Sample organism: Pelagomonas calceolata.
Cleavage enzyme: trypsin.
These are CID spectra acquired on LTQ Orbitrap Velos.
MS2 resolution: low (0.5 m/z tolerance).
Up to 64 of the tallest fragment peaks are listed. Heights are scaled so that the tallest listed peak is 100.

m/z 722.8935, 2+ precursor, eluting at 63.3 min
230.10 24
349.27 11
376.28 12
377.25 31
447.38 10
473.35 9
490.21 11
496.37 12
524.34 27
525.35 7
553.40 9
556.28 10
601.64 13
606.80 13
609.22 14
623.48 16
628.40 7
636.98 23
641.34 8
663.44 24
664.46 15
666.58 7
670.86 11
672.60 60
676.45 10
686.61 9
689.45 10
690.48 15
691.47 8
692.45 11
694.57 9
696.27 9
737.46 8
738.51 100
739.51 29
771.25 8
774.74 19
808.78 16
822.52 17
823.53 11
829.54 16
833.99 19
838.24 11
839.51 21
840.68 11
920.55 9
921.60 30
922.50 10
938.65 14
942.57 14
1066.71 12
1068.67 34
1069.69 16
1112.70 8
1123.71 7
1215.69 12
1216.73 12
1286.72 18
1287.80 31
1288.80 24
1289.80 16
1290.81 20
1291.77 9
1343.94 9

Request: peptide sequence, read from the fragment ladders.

The precursor ion at m/z 722.8935 carries charge 2+, so its neutral mass is 1443.772 Da.

Reading from the C-terminal end, the y series starts at water plus a proton (19.018):
y? 822.52: +803.50 = an open gap
y? 921.60: +99.08 = V
y? 1068.67: +147.07 = F
Between the last y ion and the whole peptide (MH+): 376.11 = F with the terminal +229.16

The b-ion series, read from the N-terminus, with a start of 1.007 (one proton):
b1 377.25: +376.24 = F with the terminal +229.16
b2 524.34: +147.09 = F
b3 623.48: +99.14 = V
b4 738.51: +115.03 = D
b5 839.51: +101.00 = T
b6 938.65: +99.14 = V
b7 1066.71: +128.06 = Q
b8 1123.71: +57.00 = G
The whole peptide (MH+ - H2O) lies 303.06 above the last b ion, matching maybe F + R, or M(+15.99) + R; order not shown

What the steps support is [TMT6plex]-FFVDTVQG{303.06}; they leave the rest open.

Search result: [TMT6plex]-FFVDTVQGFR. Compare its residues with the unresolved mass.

- FR: calculated 303.170, observed 303.06
Its calculated mass is 1443.771 Da, and the precursor gives 1443.772.

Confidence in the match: 0.99
Annotation: a1 349.27 | b1 377.25 | a2 496.37 | b2 524.34 | b2 13C 525.35 | b3 623.48 | y6-H2O 689.45 | y6-NH3 690.48 | y6-NH3 13C 691.47 | b4 738.51 | b4 13C 739.51 | y7 822.52 | y7 13C 823.53 | b5 839.51 | b5 13C 840.68 | b6-H2O 920.55 | y8 921.60 | y8 13C 922.50 | b6 938.65 | b7 1066.71 | y9 1068.67 | y9 13C 1069.69 | b8 1123.71